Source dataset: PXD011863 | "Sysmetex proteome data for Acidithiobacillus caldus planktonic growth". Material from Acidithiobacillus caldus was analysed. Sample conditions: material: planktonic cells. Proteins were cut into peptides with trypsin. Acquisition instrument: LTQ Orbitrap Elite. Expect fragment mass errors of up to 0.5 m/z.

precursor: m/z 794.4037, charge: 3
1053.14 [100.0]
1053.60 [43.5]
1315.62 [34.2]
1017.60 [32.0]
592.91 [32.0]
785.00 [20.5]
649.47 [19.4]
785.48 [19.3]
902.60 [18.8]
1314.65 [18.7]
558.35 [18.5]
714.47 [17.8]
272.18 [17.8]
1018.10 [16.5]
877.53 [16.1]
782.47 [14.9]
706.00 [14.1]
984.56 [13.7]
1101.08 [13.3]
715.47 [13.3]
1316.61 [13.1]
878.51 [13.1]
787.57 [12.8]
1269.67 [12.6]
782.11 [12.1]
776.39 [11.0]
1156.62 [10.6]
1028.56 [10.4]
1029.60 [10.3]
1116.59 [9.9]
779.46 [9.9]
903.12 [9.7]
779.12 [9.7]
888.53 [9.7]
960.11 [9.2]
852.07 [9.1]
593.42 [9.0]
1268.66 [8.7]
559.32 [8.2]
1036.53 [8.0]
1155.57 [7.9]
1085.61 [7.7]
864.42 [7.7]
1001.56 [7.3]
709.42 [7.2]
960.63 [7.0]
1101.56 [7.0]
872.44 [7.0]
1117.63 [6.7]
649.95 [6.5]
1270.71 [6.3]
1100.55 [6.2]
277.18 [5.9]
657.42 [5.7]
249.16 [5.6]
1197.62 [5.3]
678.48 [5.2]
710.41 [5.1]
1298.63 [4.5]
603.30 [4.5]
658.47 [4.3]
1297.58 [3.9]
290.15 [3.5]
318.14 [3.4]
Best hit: YLADDTEYLLPSGLPTATERR, 90%
Theoretical neutral mass: 2380.1911 Da
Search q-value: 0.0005
Order taken from the database: Y1-L2, P11-L14, P15-R21
Peaks accounted for: 249.16 -> a2+; 277.18 -> b2+; 592.91 -> y11++; 649.47 -> y12++; 706.00 -> y13++; 776.39 -> b14++; 787.57 -> y14++; 852.07 -> y15++; 902.60 -> y16++; 960.11 -> y17++; 1017.60 -> y18++; 1053.14 -> y19++; 1100.55 -> y20-H2O++; 1197.62 -> b10+; 1297.58 -> y12+